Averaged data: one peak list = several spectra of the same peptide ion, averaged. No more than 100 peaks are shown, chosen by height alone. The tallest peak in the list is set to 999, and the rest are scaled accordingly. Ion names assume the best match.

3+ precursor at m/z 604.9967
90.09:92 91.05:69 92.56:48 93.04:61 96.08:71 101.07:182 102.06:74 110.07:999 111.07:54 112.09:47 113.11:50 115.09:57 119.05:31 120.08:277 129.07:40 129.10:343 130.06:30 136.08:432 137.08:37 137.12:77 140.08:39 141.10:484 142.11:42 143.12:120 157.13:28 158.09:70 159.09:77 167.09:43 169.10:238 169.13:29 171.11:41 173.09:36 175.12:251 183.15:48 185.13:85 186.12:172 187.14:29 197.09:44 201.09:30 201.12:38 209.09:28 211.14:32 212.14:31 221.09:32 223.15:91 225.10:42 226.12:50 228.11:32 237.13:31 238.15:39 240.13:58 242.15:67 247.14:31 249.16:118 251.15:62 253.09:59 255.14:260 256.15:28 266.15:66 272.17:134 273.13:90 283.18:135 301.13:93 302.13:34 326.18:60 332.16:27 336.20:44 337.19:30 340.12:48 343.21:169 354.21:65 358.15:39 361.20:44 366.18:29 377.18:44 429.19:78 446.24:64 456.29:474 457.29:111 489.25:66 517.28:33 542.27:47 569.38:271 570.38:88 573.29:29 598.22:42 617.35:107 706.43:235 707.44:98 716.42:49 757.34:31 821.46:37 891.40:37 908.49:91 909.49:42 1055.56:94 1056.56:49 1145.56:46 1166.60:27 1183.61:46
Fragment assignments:
  101.07 a1
  110.07 imm H
  111.07 imm H M+1
  112.09 imm R-NH3
  120.08 imm F
  129.07 b1
  136.08 imm Y
  137.08 imm Y M+1
  157.13 internal IA-CO
  158.09 y1-NH3
  169.10 b3-NH3++
  175.12 y1
  185.13 internal IA
  223.15 internal HI-CO
  225.10 internal DH-CO
  226.12 b2
  242.15 internal IQ
  251.15 internal HI
  253.09 internal DH
  255.14 y2-NH3
  256.15 y2-NH3 M+1
  272.17 y2
  326.18 y3-NH3
  336.20 b3-H2O
  337.19 b3-NH3
  340.12 internal SDH
  343.21 y3
  354.21 b3
  366.18 internal DHI
  446.24 y8-NH3++
  456.29 y4
  457.29 y4 M+1
  517.28 b4
  569.38 y5
  570.38 y5 M+1
  706.43 y6
  707.44 y6 M+1
  821.46 y7
  908.49 y8
  909.49 y8 M+1
  1055.56 y9
  1056.56 y9 M+1
  1166.60 y10-NH3
  1183.61 y10
Candidate: [Carbamidomethyl]-APKYIQFSDHIIAPR (65%); else APK[Carbamidomethyl]YIQFSDHIIAPR (30%)
Protein match: Metal-binding protein ZinT (zinT, P76344); Residues: 158-172; Taxon: Escherichia coli

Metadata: Material from Escherichia coli was analysed. Fragmentation: HCD.